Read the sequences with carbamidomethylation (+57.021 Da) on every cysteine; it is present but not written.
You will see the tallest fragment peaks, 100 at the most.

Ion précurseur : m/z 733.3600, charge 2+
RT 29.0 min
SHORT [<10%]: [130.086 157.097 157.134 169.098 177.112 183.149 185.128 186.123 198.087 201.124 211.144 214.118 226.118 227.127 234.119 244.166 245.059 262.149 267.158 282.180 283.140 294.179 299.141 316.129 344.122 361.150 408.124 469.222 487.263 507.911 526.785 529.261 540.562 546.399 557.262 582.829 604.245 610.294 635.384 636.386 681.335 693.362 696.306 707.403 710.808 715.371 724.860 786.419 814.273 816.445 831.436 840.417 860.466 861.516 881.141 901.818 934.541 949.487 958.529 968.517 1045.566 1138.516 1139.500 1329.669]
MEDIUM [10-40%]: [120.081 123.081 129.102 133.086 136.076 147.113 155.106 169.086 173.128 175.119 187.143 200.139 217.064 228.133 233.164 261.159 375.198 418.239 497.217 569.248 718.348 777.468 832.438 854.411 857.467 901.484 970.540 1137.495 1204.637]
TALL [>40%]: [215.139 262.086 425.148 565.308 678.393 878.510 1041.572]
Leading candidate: M[+15.9949]NYYTVLFGVSR (high, 99%)
Modifications: oxidation on M1
Precursor error: -1.2 ppm
Explained intensity: 40%
Cleavages seen: 9 of 11
Protein match: Citrate synthase, mitochondrial (CS, O75390)
Residues: 417-428
Species: Homo sapiens
Neutral mass: 1464.705 Da
Order not fixed by the main ion series: M1-N2, G9-V10
Labelled peaks:
  175.119 y1 +R
  262.149 y2 +S
  418.239 y4 +GV
  565.308 y5 +F
  678.393 y6 +L
  777.468 y7 +V
  878.510 y8 +T
  1041.572 y9 +Y
  1204.637 y10 +Y
  262.086 b2 +M[+15.9949]N
  425.148 b3 +Y
  198.087 b2-CH4SO
  245.059 b2-NH3
  361.150 b3-CH4SO
  408.124 b3-NH3
  120.081 Imm-F
  136.076 Imm-Y

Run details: Origin (species): Homo sapiens. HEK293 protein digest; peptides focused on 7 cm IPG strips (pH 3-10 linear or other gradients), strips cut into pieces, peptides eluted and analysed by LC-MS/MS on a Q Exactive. The sample: run type: fraction series; strain: HEK293; material: cells; fraction: 18. Fragmentation was carried out by HCD.